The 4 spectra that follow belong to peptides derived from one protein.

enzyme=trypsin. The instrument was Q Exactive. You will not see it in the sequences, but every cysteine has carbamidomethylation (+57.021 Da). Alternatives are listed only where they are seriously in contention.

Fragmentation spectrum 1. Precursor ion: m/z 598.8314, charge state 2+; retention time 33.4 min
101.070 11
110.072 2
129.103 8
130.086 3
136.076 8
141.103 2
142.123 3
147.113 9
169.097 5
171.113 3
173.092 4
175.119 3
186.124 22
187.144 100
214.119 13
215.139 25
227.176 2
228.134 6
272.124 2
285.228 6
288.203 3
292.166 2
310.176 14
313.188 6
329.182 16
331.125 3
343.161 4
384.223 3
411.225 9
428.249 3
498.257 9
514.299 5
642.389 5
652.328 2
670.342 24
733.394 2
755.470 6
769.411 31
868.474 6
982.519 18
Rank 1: TLNVVATSTYK (firm, 99%)
Interpreted peaks:
m/z 187.144: a2
m/z 769.411: y7
m/z 215.139: b2
m/z 670.342: y6
m/z 186.124: int NV-CO
m/z 982.519: y9
m/z 329.182: b3
m/z 310.176: y2
m/z 214.119: int NV
m/z 498.257: y4
m/z 147.113: y1
m/z 411.225: y3
m/z 136.076: Imm-Y
m/z 129.103: y1-H2O
m/z 228.134: int LN
m/z 868.474: y8
m/z 313.188: int NVV
m/z 173.092: int AT
m/z 130.086: y1-NH3
m/z 384.223: int NVVA
m/z 428.249: b4
m/z 171.113: int VA
m/z 292.166: y2-H2O
m/z 652.328: y6-H2O

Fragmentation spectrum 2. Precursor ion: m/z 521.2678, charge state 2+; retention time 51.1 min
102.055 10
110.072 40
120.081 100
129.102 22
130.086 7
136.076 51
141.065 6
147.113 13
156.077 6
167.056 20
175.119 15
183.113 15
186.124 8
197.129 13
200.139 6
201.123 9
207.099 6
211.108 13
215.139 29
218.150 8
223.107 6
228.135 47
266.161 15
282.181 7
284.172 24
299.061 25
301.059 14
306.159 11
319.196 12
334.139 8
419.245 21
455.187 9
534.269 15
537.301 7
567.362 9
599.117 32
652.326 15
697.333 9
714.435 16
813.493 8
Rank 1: ELFDAFTAK (firm, 99%)
Interpreted peaks:
m/z 120.081: Imm-F
m/z 215.139: a2
m/z 129.102: y1-H2O
m/z 652.326: y6
m/z 147.113: y1
m/z 319.196: y3
m/z 102.055: a1
m/z 201.123: y2-NH3
m/z 334.139: int FDA
m/z 218.150: y2
m/z 537.301: y5
m/z 130.086: y1-NH3
m/z 200.139: y2-H2O
Further peaks fit a co-eluting peptide: TSHEIQKIEEVSYDIMR, 4+, precursor 520.26. Ions: y1 175.119, y2 306.159, y3 419.245, b4 455.187, y4 534.269, y5 697.333

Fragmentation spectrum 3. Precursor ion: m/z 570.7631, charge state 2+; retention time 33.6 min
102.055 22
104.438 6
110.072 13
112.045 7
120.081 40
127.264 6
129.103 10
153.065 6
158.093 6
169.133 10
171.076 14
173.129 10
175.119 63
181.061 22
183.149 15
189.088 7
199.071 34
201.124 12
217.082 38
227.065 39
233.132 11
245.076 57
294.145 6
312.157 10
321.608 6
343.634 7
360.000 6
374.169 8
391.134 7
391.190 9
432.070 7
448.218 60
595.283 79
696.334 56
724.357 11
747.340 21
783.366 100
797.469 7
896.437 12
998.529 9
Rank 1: EDLSTFGSER (firm, 99%)
Interpreted peaks:
m/z 783.366: y7
m/z 595.283: y5
m/z 175.119: y1
m/z 448.218: y4
m/z 245.076: b2
m/z 696.334: y6
m/z 120.081: Imm-F
m/z 227.065: b2-H2O
m/z 217.082: a2
m/z 102.055: a1
m/z 171.076: int ST-H2O
m/z 896.437: y8
m/z 201.124: int LS
m/z 173.129: int LS-CO
m/z 391.190: y3
m/z 374.169: y3-NH3
m/z 189.088: int ST
m/z 158.093: y1-NH3

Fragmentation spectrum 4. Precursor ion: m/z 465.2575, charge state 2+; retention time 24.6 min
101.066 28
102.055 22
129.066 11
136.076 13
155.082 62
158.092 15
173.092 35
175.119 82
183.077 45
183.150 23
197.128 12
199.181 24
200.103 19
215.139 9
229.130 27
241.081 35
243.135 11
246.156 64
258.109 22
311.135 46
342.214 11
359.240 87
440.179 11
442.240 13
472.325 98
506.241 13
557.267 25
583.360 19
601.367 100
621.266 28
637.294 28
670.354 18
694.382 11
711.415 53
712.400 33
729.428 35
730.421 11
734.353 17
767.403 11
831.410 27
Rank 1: EAQEIIAR (firm, 99%)
Interpreted peaks:
m/z 601.367: y5
m/z 472.325: y4
m/z 359.240: y3
m/z 175.119: y1
m/z 246.156: y2
m/z 711.415: y6-H2O
m/z 311.135: b3-H2O
m/z 183.077: b2-H2O
m/z 173.092: a2
m/z 729.428: y6
m/z 712.400: y6-NH3
m/z 229.130: y2-NH3
m/z 102.055: a1
m/z 258.109: int QE
m/z 200.103: int AQ
m/z 583.360: y5-H2O
m/z 158.092: y1-NH3
m/z 342.214: y3-NH3
m/z 243.135: int EI
m/z 440.179: b4-H2O
m/z 215.139: int EI-CO

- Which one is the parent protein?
  ABC transporter periplasmic substrate-binding protein (TPE_0248, S6A7V5, Treponema pedis).

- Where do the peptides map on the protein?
  TLNVVATSTYK (70-80), ELFDAFTAK (81-89), EAQEIIAR (314-321), EDLSTFGSER (350-359).

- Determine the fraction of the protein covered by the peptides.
  10% coverage, from 38 of 372 residues.